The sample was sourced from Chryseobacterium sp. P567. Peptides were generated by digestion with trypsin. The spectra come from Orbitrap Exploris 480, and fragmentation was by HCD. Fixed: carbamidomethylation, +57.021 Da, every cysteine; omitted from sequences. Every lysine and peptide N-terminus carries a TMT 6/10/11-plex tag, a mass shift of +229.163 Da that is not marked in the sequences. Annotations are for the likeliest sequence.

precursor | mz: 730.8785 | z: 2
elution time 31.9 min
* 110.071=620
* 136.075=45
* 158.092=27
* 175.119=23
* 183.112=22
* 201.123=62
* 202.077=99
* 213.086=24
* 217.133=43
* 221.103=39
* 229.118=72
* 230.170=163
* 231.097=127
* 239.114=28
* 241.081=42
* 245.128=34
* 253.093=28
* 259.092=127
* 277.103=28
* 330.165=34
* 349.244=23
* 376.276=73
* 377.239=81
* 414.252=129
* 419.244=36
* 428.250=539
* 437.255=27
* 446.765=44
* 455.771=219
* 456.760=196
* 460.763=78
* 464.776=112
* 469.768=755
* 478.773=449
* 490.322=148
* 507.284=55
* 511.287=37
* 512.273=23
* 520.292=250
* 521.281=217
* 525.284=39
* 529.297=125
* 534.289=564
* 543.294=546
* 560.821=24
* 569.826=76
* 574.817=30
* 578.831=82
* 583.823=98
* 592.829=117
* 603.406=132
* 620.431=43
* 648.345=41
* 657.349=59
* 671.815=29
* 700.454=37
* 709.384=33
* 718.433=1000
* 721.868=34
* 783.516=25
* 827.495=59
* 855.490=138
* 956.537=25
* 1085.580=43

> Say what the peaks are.
110.07 is Imm-H, 201.12 is internal ID-CO, 213.09 is internal TE-H2O, 221.10 is internal HT-H2O, 229.12 is internal ID, 230.17 is whole tag, 231.10 is internal TE, 239.11 is internal HT, 253.09 is internal DH, 259.09 is y2-H2O+, 277.10 is y2+, 330.17 is internal TEV, 349.24 is a1+, 377.24 is b1+, 419.24 is b5-H2O++, 428.25 is b5++, 469.77 is b6-H2O++, 478.77 is b6++, 490.32 is b2+, 534.29 is b7-H2O++, 543.29 is b7++, 583.82 is b8-H2O++, 592.83 is b8++, 603.41 is b3+, 648.35 is b9-H2O++, 657.35 is b9++, 718.43 is b4+, 721.87 is parent-H2O++, 827.50 is a5+, 855.49 is b5+, 956.54 is b6+, 1085.58 is b7+

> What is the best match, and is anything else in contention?
FIIDHTEVEE
Probability correct: 99%

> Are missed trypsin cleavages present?
No.

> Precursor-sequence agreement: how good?
Theoretical m/z = 730.8772, thus error = +1.8 ppm.

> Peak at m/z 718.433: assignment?
The annotation at m/z 718.433 is b4+, which stands for the first 4 residues (FIID), charge 1+.

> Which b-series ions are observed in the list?
b1, b2, b3, b4, b5, b6, b7, b8 and b9.